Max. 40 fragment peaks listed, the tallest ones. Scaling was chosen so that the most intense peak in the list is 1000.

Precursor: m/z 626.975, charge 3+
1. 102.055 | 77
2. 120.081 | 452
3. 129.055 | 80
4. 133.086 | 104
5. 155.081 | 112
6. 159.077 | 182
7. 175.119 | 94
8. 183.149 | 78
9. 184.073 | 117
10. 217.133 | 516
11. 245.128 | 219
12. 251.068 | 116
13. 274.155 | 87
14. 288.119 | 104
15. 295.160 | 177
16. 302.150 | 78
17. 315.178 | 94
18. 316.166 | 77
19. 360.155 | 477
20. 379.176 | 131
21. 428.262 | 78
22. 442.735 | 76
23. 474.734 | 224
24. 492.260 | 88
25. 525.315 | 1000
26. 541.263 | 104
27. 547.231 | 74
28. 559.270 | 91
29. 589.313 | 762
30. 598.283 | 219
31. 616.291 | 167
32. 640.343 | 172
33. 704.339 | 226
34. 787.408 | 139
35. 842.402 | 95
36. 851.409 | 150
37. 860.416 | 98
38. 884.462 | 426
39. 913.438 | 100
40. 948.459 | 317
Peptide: TGETGLGPFAPFDPLGM[Oxidation]R
P(correct): 99%
Chemical formula: C84H127N21O26S
Monoisotopic mass: 1877.8982 Da
Backbone bonds with an ion: 12 of 17
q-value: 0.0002
Protein: Chlorophyll a-b binding protein, chloroplastic (D9Q98_008432, A0A9D4TGL7)
Residues: 137-154
Neutral mass: 1877.903 Da
Order not fixed by the main ion series: T1-G2, T4-L6, P8-F9, G16-M17
Peaks accounted for: 102.055 imm. E; 120.081 imm. F; 155.081 internal GP; 159.077 b2; 175.119 y1; 217.133 internal PF-CO; 245.128 internal PF; 288.119 b3; 295.160 y5++; 302.150 internal GPF; 315.178 y3-CH4SO; 316.166 internal PFA; 360.155 internal PFD; 379.176 y3; 428.262 y4-CH4SO; 442.735 y8-CH4SO++; 474.734 y8++; 492.260 y4; 525.315 y5-CH4SO; 541.263 b6-H2O; 559.270 b6; 589.313 y5; 598.283 b7-H2O; 616.291 b7; 640.343 y6-CH4SO; 704.339 y6; 787.408 y7-CH4SO; 842.402 b9-H2O; 851.409 y7; 860.416 b9; 884.462 y8-CH4SO; 913.438 b10-H2O; 948.459 y8

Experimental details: The sample analysed here came from Chlorella vulgaris. Recorded for this sample: material: whole cells; treatment: spark discharge; extract: pellet; time: directly processed. Proteolysis: trypsin. The instrument in this experiment was Q Exactive; ions were fragmented by HCD.